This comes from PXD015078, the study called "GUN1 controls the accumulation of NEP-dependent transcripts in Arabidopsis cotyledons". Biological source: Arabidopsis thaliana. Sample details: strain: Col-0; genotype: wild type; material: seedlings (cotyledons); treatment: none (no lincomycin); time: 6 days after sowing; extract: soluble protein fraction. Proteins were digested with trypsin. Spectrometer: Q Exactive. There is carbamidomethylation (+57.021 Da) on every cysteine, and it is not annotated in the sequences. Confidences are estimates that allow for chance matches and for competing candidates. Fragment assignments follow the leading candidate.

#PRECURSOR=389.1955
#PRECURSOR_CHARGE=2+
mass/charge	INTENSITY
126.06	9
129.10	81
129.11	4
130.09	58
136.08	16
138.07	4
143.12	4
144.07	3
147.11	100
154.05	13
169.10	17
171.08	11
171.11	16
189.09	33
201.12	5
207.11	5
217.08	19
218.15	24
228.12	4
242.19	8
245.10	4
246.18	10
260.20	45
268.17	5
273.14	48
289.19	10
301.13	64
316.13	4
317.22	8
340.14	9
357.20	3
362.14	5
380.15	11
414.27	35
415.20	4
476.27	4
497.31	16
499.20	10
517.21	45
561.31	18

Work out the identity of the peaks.
y1-H2O 129.10
y1-NH3 130.09
y1 147.11
a2 189.09
b2 217.08
y2 246.18
int PAV 268.17
int M[Oxidation]PA 316.13
y3 317.22
precursor-CH4SO^2 357.20
y4 414.27
int M[Oxidation]PAV 415.20
y5-CH4SO 497.31
y5 561.31

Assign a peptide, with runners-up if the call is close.
SEM[Oxidation]PAVK, 0.99

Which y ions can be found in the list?
y1, y2, y3, y4 and y5.

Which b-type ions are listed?
b2.